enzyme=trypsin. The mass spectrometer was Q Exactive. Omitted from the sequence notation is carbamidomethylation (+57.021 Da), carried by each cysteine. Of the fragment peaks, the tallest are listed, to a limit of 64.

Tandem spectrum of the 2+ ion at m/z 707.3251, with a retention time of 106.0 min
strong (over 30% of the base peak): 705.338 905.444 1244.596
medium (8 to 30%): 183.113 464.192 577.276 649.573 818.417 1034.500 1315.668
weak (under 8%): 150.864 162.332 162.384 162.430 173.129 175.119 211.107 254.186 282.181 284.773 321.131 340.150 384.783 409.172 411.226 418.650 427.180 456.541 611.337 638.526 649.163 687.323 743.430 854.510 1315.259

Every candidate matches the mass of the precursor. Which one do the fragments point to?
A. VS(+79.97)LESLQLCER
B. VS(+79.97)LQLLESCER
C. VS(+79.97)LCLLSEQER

Result: A, VS(+79.97)LESLQLCER. Matched b and y ions by option: 7 for A, 3 for B and 2 for C.

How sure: very high
Peak identities: 175.119 y_1 | 282.181 b_3-H3PO4 | 411.226 b_4-H3PO4 | 464.192 y_3 | 577.276 y_4 | 611.337 b_6-H3PO4 | 687.323 y_5-H2O | 705.338 y_5 | 818.417 y_6 | 905.444 y_7 | 1034.500 y_8